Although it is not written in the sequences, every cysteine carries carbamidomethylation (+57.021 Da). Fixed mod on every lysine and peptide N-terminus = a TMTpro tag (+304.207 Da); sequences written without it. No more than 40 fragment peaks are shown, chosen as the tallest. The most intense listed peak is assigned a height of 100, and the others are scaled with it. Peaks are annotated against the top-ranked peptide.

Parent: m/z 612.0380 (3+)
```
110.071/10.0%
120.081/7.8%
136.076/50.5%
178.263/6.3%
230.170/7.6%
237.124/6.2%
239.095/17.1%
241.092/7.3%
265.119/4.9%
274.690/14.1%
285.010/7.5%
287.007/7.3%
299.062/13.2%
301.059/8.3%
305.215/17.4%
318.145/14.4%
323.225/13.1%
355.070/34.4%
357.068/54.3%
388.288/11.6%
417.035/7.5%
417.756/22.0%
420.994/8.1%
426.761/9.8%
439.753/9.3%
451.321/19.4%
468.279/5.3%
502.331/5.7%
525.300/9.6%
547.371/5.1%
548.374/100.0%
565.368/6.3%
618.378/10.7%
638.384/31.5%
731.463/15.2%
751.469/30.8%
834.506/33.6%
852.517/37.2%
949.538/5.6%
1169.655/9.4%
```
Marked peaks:
136.076,Y immonium
237.124,int. TY-CO
265.119,int. TY
274.690,y2++
305.215,intact tag
451.321,y1
468.279,b1
525.300,b2
548.374,y2
638.384,b3
731.463,y4-NH3
751.469,b4
834.506,b5-H2O
852.517,b5
1169.655,b8-H2O
Best hit: YGLLTYATVPK
Reliability: 99%
Monoisotopic mass: 1833.0897 Da | Precursor error: +1.3 ppm | Matched intensity: 55% | Measured neutral mass: 1833.092 Da | Stretches of unproven order: Y6-V9

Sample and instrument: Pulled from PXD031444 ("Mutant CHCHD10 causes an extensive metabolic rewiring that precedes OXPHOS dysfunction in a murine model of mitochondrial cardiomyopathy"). The sample comes from Mus musculus. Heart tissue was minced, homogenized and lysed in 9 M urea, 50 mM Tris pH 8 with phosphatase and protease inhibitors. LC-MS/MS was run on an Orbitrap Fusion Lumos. The sample: material: heart. Peptides were generated by digestion with trypsin. Instrument and fragmentation method: Orbitrap Fusion Lumos, HCD.